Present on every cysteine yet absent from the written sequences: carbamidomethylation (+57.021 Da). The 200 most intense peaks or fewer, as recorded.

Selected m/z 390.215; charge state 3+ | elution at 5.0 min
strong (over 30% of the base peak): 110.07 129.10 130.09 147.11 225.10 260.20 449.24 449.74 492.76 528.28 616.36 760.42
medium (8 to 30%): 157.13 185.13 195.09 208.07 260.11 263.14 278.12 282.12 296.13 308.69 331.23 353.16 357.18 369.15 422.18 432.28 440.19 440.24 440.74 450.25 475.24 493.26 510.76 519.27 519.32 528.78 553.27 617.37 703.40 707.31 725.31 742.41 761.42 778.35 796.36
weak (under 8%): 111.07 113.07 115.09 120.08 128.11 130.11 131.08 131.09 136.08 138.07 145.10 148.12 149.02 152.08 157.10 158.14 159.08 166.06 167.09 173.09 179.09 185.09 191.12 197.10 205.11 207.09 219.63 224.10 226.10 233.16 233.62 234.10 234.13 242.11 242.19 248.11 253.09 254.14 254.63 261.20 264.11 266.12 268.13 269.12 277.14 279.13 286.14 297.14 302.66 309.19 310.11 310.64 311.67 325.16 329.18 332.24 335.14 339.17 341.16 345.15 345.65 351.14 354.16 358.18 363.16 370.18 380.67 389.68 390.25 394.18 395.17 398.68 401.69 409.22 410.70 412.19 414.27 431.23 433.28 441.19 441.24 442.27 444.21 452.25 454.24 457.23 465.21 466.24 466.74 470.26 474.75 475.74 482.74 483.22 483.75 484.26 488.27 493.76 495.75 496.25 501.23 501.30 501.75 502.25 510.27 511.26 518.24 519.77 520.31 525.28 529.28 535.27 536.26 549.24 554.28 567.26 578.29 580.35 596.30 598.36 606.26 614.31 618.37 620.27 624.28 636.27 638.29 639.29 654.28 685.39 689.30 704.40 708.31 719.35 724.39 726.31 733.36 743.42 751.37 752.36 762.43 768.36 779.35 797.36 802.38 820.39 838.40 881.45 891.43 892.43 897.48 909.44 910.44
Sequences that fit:
1. IASHGSPSTALK - almost certain, 99%
Modified residues: none
Formula: C50H85N15O17
Intensity explained: 73%
Bonds covered: 10 of 11
Taxon: Dictyostelium discoideum
Neutral mass: 1167.623 Da
Order not fixed by the main ion series: P7-S8
Assignments: y1 +K 147.11, y2 +L 260.20, y3 +A 331.23, y4 +T 432.28, y6 +PS 616.36, y6(2+) 308.69, y7 +S 703.40, y8 +G 760.42, y9 +H 897.48, y9(2+) 449.24, y10(2+) +S 492.76, y11(2+) +A 528.28, b2 +IA 185.13, b4 +SH 409.22, b4(2+) 205.11, b5 +G 466.24, b5(2+) 233.62, b6 +S 553.27, b6(2+) 277.14, b9 +PST 838.40, b10 +A 909.44, y1-18 129.10, y1-17 130.09, y2-18 242.19, y4-18 414.27, y5-18 501.30, y6-18 598.36, y7-18 685.39, y8-18 742.41, y9-18(2+) 440.24, y10-18(2+) 483.75, y11-18(2+) 519.27, b6-18 535.27, b6-18(2+) 268.13, b8-18 719.35, b9-18 820.39, b9-18(2+) 410.70, b10-18 891.43, a2 157.13, a6 525.28, a10 881.45, internal-AS-28 131.08, internal-TA-28 145.10, internal-SP-28 157.10, internal-AS 159.08, internal-HG-28 167.09, internal-TA 173.09, internal-SP 185.09, internal-HG 195.09, internal-SH-28 197.10, internal-SH-18 207.09, internal-GSP-18 224.10, internal-SH 225.10, internal-GSP 242.11, internal-SHG-18 264.11, internal-ASH-18 278.12, internal-SHG 282.12, internal-PST 286.14, internal-ASH 296.13, internal-ASHG 353.16, internal-PSTA 357.18, internal-SHGS 369.15, internal-PSTAL 470.26, immonium H 110.07, immonium H isotope 111.07, y1-18 isotope 130.11, y1-17 isotope 131.09, y1 isotope 148.12, a2 isotope 158.14, internal-SH isotope 226.10, y2 isotope 261.20, internal-ASH-18 isotope 279.13, internal-ASH isotope 297.14, y6(2+) isotope 309.19, y3 isotope 332.24, internal-PSTA isotope 358.18, y4 isotope 433.28, y9-18(2+) isotope 440.74, y9-18(2+) 2nd isotope 441.24, y9(2+) isotope 449.74, y9(2+) 2nd isotope 450.25, y10(2+) isotope 493.26, y10(2+) 2nd isotope 493.76, y11-18(2+) isotope 519.77, y11(2+) isotope 528.78, y11(2+) 2nd isotope 529.28, b6 isotope 554.28, y6 isotope 617.37, y6 2nd isotope 618.37, y7 isotope 704.40, y8-18 isotope 743.42, y8 isotope 761.42, y8 2nd isotope 762.43, b10-18 isotope 892.43, b10 isotope 910.44

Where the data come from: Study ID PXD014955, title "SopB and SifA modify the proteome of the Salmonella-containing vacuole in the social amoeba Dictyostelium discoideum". The study's record names Dictyostelium discoideum and Salmonella enterica subsp. enterica serovar Typhimurium str. 14028S. Conditions of this sample: fraction: gel slice 7. Proteins were cut into peptides with trypsin. Spectra from Q Exactive, fragmentation method HCD.